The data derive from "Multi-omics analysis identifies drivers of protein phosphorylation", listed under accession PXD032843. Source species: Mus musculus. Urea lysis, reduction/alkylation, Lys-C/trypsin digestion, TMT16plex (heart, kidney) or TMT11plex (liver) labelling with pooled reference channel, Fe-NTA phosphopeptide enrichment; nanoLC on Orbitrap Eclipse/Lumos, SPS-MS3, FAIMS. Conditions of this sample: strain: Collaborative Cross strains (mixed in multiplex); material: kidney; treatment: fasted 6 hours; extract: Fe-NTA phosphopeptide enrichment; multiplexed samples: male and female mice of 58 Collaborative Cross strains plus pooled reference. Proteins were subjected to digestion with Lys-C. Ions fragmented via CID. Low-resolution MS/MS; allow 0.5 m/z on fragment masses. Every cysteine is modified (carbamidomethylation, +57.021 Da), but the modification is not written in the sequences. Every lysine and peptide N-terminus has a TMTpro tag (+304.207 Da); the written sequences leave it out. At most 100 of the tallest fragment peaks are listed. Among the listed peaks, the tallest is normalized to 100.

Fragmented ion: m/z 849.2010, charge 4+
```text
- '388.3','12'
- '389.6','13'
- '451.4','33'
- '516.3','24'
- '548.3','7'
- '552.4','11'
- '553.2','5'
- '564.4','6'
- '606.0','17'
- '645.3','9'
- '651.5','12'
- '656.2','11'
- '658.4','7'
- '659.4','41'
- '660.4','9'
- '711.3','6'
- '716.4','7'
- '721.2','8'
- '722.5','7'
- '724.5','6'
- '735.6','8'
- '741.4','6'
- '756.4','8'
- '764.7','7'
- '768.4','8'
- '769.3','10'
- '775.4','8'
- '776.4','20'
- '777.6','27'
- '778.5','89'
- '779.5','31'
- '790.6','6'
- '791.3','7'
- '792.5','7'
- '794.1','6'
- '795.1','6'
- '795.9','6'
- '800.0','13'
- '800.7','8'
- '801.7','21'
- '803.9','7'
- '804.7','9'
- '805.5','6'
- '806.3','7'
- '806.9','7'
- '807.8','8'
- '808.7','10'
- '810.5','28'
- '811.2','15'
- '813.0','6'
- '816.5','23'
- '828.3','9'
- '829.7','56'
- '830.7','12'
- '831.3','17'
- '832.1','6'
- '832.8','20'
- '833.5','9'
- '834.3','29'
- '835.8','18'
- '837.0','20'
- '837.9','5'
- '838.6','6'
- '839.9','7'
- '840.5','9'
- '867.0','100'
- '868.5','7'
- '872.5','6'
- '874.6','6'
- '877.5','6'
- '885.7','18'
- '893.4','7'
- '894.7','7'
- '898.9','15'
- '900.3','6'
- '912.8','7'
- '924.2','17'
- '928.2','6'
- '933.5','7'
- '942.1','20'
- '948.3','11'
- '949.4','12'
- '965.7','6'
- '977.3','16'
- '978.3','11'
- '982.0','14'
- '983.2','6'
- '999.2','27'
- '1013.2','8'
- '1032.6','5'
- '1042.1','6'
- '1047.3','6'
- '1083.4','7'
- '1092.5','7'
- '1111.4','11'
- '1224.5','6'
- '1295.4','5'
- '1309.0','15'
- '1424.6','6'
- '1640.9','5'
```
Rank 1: LQIPGDTDS[Phospho]SEIELAETKPTEK (confidence 40%); or LQIPGDTDSS[Phospho]EIELAETKPTEK (confidence 30%); or LQIPGDT[Phospho]DSSEIELAETKPTEK (confidence 30%)
Localization is not certain.
Source protein: Solute carrier organic anion transporter family member 1A6 (Slco1a6, Q99J94)
Protein positions: 626-647
Fragment assignments for the first candidate: y4^2+ (389.6), y1 (451.4), y5^2+ (606.0), b3 (659.4), b3 13C (660.4), y4 (778.5), y4 13C (779.5), b13^2+ (885.7), b14^2+ (942.1), b15^2+ (977.3), b17^2+ (1092.5), b18^2+ (1309.0), b12 (1640.9)